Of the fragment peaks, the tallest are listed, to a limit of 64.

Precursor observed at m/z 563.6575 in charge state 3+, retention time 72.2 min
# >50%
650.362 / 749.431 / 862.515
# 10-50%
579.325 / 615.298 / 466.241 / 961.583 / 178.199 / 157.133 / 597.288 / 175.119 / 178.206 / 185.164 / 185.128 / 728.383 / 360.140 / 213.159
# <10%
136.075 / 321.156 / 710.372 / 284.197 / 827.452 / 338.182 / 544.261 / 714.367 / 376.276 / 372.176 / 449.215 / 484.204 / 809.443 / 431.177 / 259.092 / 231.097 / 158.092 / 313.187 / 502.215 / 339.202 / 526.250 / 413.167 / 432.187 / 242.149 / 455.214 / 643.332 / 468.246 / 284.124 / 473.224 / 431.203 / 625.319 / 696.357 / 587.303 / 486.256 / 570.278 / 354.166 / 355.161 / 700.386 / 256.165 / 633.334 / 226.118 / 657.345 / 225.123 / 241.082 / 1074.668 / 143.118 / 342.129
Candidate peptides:
1) LAATEEIVIVAIQYR, 0.99
Calculated monoisotopic mass: 1687.9509 Da
Precursor error: -0.1 ppm
Protein: Pyrethroid hydrolase Ces2a (Ces2a, Q8QZR3)
Protein positions: 163-177
Order not shown by the fragments: L1-A2, T4-E5
Peaks accounted for:
ion	m/z
immonium Y	136.075
a2	157.133
y1-NH3	158.092
y1	175.119
b2	185.128
internal-IV-CO	185.164
internal-IV	213.159
internal-TE	231.097
internal-EE-H2O	241.082
internal-IQ	242.149
b3	256.165
internal-EE	259.092
internal-IVA	284.197
internal-AIQ	313.187
y2-NH3	321.156
y2	338.182
b4-H2O	339.202
internal-TEE-H2O	342.129
internal-EEI-H2O	354.166
internal-TEE	360.140
internal-EEI	372.176
internal-ATEE	431.177
y3-NH3	449.215
y3	466.241
b5-H2O	468.246
internal-TEEI	473.224
b5	486.256
y4	579.325
a6	587.303
b6-H2O	597.288
b6	615.298
y5-NH3	633.334
y5	650.362
a7	700.386
b7-H2O	710.372
b7	728.383
y6	749.431
b8-H2O	809.443
b8	827.452
y7	862.515
y8	961.583
y9	1074.668

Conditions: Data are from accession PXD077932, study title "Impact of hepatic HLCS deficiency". The material is from Mus musculus. Sample details: run type: fraction series; material: liver; genotype: Hlcs floxed; time: 24 h fasted; tmt mix: eGFP-injected control and iCre-injected Hlcs liver knockout; fraction: 16. The sample was digested using trypsin. Spectra from Orbitrap Fusion Lumos, fragmentation method HCD.